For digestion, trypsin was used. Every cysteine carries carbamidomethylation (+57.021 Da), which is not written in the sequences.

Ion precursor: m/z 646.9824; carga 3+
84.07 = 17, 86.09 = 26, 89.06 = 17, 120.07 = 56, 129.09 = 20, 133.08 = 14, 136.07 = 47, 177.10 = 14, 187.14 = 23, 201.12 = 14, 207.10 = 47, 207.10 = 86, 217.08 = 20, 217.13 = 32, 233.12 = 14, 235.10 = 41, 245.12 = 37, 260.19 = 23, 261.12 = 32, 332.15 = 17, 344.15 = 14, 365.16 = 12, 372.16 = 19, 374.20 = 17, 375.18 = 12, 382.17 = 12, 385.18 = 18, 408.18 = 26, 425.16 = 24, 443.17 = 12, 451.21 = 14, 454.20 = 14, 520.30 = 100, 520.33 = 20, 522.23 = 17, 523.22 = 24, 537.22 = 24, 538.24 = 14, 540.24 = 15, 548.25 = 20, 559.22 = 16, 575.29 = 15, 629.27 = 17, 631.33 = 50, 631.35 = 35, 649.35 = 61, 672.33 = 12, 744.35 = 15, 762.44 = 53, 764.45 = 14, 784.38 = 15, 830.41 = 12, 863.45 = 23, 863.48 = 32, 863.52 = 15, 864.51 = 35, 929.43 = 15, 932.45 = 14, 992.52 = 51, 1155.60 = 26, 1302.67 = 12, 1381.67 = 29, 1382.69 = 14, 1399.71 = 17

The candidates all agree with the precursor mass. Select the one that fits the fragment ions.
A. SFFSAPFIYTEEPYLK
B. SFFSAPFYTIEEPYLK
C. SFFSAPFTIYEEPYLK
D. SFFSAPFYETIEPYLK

D

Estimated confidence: 99%
Peak identities:
260.19,y2
649.35,y5
762.44,y6
863.48,y7
992.52,y8
1155.60,y9
1302.67,y10
1399.71,y11
382.17,b3
540.24,b5
631.35,y5-H2O
1382.69,y11-NH3
522.23,b5-H2O
929.43,b8-H2O